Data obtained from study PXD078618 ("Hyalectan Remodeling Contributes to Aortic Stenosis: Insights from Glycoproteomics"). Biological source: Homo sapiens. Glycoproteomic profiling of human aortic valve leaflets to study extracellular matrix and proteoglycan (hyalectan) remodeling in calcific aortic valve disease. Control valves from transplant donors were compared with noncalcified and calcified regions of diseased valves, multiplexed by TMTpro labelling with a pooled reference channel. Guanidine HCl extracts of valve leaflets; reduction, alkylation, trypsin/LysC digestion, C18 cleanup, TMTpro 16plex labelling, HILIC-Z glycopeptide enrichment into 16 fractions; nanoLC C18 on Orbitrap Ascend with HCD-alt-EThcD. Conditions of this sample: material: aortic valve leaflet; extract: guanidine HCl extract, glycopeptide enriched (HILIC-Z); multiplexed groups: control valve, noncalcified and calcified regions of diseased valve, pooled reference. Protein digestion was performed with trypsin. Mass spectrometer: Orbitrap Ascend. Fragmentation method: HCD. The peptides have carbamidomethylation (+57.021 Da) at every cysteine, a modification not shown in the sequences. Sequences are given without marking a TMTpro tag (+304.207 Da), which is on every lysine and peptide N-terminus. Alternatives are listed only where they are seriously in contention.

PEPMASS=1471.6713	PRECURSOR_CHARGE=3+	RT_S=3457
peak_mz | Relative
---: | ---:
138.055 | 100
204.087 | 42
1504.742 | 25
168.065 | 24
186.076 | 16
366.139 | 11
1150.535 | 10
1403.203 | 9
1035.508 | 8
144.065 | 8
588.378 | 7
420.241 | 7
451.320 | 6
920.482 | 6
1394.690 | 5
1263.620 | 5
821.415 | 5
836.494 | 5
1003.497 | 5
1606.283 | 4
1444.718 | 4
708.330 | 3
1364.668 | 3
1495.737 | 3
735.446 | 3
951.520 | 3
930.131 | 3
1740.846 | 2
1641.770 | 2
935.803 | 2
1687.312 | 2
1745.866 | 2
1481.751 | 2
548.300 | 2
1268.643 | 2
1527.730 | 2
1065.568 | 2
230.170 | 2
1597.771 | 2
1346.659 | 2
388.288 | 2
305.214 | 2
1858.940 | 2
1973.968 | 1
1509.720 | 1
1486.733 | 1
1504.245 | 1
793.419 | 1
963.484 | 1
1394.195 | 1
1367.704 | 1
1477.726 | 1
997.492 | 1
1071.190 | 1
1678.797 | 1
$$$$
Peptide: DQCIVDDITYNVNDTFHK, glycosylated (about 1607 Da of glycan, composition uncertain), taking the precursor as the M+1 isotope peak [90%]
Precursor neutral mass: 4411.992 Da
Interpreted peaks:
ion	m/z
HexNAc fragment oxonium	138.055
HexNAc oxonium	204.087
Y1^2	1504.742
HexNAc-2H2O oxonium	168.065
HexNAc-H2O oxonium	186.076
HexHexNAc oxonium	366.139
b_7	1150.535
Y0^2	1403.203
b_6	1035.508
HexNAc fragment oxonium	144.065
y_2	588.378
b_1	420.241
y_1	451.320
b_5	920.482
b_8	1263.620
b_4	821.415
y_4	836.494
Y1^3	1003.497
Y2^2	1606.283
b_3	708.330
b_9	1364.668
y_3	735.446
y_5	951.520
b_12	1740.846
b_11	1641.770
Y0^3	935.803
Y3^2	1687.312
b_2	548.300
b_10	1527.730
y_6	1065.568
b_9-18	1346.659
tag ion	305.214
b_10-18	1509.720
a_4	793.419
Y2^3	1071.190